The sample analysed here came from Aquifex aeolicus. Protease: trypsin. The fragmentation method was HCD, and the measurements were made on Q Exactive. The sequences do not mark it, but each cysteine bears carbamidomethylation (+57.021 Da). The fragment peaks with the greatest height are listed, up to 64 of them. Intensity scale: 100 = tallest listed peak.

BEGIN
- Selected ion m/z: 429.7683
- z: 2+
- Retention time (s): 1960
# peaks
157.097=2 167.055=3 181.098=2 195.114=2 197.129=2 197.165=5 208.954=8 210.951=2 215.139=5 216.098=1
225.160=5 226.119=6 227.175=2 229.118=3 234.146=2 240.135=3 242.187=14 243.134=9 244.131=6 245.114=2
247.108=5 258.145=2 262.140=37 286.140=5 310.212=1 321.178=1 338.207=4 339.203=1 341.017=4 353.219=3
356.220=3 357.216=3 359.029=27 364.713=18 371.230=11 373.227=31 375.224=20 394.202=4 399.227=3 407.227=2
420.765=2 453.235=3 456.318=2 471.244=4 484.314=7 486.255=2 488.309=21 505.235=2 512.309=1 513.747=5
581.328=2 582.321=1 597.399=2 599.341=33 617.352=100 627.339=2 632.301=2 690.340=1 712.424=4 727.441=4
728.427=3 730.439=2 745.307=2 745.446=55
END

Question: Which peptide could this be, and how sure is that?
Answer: {"LKELLDK": "very strong, 99%"}

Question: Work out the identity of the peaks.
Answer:
int(EL-CO): 215.139
b2-NH3: 225.160
int(LL): 227.175
int(LD): 229.118
b4-NH3++: 234.146
int(KE-H2O): 240.135
b2: 242.187
int(EL): 243.134
y2-H2O: 244.131
y2-NH3: 245.114
int(KE): 258.145
y2: 262.140
int(ELL-H2O): 338.207
b3-H2O: 353.219
int(ELL): 356.220
y3-H2O: 357.216
y6-NH3++: 364.713
b3: 371.230
y6++: 373.227
y3: 375.224
prec-H2O++: 420.765
a4: 456.318
int(ELLD): 471.244
b4: 484.314
y4: 488.309
b5: 597.399
y5-H2O: 599.341
y5: 617.352
b6: 712.424
y6-H2O: 727.441
y6-NH3: 728.427
y6: 745.446

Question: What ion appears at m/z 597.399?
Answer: At m/z 597.399: b5, corresponding to the first 5 residues (LKELL), charge 1+.

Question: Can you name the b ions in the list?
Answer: b2, b3, b4, b5 and b6.

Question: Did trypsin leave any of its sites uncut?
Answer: 1 missed, following K2.

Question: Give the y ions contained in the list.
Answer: y2, y3, y4, y5 and y6.